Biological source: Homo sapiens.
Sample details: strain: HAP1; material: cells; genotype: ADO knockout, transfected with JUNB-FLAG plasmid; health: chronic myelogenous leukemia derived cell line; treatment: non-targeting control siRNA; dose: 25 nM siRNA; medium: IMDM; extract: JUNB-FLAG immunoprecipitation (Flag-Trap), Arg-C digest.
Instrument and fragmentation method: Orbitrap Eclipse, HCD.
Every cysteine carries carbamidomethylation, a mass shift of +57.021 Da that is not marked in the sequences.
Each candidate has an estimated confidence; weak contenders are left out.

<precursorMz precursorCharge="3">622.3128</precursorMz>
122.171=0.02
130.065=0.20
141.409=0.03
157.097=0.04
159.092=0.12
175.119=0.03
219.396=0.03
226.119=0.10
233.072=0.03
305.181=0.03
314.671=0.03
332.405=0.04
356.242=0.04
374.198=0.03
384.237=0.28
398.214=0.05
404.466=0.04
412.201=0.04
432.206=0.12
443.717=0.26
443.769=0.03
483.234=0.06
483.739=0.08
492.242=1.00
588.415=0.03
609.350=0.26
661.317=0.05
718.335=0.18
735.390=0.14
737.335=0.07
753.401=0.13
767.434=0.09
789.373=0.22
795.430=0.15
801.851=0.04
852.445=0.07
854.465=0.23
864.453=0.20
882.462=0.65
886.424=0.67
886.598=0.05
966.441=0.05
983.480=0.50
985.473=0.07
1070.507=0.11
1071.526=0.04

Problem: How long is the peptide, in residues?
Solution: Residues: 16.

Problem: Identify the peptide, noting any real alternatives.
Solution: RVQPQWSPPAGTQPCR
Assignment confidence: almost certain

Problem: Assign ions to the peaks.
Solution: 159.092 imm(W), 175.119 y1, 226.119 internal QP, 305.181 b5++, 356.242 a3, 384.237 b3, 412.201 internal PQW, 432.206 y3, 443.717 y8++, 483.234 y9-H2O++, 492.242 y9++, 609.350 b5, 661.317 y5, 718.335 y6, 767.434 a6, 789.373 y7, 795.430 b6, 854.465 a7, 864.453 b7-H2O, 882.462 b7, 886.424 y8, 983.480 y9, 1070.507 y10

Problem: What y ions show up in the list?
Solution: y1, y3, y5, y6, y7, y8, y9 and y10.

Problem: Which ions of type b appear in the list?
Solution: b3, b5, b6 and b7.